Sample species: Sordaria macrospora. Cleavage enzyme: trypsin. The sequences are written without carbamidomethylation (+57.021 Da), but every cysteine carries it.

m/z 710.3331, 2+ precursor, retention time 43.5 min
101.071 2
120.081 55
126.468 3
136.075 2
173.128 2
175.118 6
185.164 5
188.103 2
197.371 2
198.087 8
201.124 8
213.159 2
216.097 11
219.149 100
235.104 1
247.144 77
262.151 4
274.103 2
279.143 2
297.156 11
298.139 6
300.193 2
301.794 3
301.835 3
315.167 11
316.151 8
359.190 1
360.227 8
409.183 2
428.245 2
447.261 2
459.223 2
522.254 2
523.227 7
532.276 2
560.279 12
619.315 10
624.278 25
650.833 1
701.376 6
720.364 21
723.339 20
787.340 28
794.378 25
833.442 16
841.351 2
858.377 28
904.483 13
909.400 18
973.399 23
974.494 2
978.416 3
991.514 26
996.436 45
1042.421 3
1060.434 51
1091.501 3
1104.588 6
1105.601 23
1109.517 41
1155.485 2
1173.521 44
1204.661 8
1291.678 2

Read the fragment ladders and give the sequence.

Neutral precursor mass: 1418.652 Da, from m/z 710.3331 at charge 2+.

The y series goes from the C-terminus, and its starting value is water plus a proton (19.018):
y1 175.118: +156.100 = R
y2 262.151: +87.033 = S
y3 409.183: +147.032 = M(+15.99)
y4 523.227: +114.044 = N
y5 624.278: +101.051 = T
y6 787.340: +163.062 = Y
y7 858.377: +71.037 = A
y8 973.399: +115.022 = D
y9 1060.434: +87.035 = S
y10 1173.521: +113.087 = L/I
Mass difference, last y ion to MH+: 246.14 = possibly F + V (order not shown)

Reading from the N-terminal end, the b series starts at a proton (1.007):
b2 247.144: +246.137 = possibly F + V (order not shown)
b3 360.227: +113.083 = L/I
b4 447.261: +87.034 = S

Sequence with mass gaps: [gap 246.137]LSDAYTNM(ox)SR. Any L could be I.

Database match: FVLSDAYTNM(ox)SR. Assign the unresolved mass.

The gap of 246.137 is FV, calculated 246.137.
Its calculated mass is 1418.650 Da, and the precursor gives 1418.652.

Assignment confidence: confident, 99%
Assignments: F immonium (120.081); Y immonium (136.075); int LS-CO (173.128); y1 (175.118); int VL-CO (185.164); int LS (201.124); int VL (213.159); a2 (219.149); b2 (247.144); y2 (262.151); int SDA (274.103); int LSD-H2O (298.139); int VLS (300.193); int LSD (316.151); b3 (360.227); y3 (409.183); b4 (447.261); y4 (523.227); y5-CH4SO (560.279); y5 (624.278); y6-CH4SO (723.339); y6 (787.340); y7-CH4SO (794.378); y7-NH3 (841.351); y7 (858.377); y8-CH4SO (909.400); y8 (973.399); y9-CH4SO (996.436); y9-H2O (1042.421); y9 (1060.434); y10-CH4SO (1109.517); y10 (1173.521)
Further peaks fit a co-eluting peptide: QSVLSAITSTQQR (2+, m/z 709.88): b2 (216.097); b3 (315.167); y5 (619.315); y6 (720.364); y7 (833.442); y8 (904.483); y9 (991.514)